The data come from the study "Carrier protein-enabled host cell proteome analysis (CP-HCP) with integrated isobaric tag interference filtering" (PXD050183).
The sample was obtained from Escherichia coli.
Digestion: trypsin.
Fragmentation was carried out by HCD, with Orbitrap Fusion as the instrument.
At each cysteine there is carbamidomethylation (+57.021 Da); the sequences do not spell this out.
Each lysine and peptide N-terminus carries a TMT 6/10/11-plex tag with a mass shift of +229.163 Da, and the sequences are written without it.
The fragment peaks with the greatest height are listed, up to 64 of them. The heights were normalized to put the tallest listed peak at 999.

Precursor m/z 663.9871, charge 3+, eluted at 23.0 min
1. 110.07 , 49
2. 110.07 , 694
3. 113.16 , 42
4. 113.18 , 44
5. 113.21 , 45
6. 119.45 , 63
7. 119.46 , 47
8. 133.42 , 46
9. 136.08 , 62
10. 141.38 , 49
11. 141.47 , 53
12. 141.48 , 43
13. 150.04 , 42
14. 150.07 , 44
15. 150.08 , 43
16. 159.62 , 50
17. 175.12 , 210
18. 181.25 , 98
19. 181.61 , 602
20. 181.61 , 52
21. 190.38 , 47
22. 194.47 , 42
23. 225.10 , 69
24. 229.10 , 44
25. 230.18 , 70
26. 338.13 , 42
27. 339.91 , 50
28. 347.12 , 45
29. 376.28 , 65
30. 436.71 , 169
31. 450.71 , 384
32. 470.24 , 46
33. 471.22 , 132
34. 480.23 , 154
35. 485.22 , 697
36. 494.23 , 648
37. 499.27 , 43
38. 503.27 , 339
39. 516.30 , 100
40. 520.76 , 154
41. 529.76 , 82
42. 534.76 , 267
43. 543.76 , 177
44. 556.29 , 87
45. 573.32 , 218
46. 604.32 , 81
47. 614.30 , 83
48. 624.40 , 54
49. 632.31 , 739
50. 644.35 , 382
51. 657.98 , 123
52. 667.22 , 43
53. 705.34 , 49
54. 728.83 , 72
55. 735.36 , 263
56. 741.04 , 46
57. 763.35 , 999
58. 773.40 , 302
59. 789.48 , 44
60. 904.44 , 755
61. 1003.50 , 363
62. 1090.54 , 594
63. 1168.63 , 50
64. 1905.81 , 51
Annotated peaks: y1 at 175.12 | y4 at 516.30 | y5 at 573.32 | y6 at 644.35 | y7 at 773.40 | y8 at 904.44 | y9 at 1003.50 | y10 at 1090.54 | y11^2+ at 614.30 | b3 at 503.27 | b4 at 632.31 | b5 at 763.35 | b6^2+ at 450.71 | b7^2+ at 494.23 | b8^2+ at 543.76 | y4-NH3 at 499.27 | y5-NH3 at 556.29 | b7-H2O^2+ at 485.22 | b8-H2O^2+ at 534.76 | b12-H2O^2+ at 728.83 | a4 at 604.32 | p-H2O^3+ at 657.98 | int(HS) at 225.10 | int(PM) at 229.10 | imm. H at 110.07
Ranking:
#1 TGDEMHSVMEAGPMLR | firm, 99%
Mods: only the fixed ones | Bonds covered: 11 of 15 | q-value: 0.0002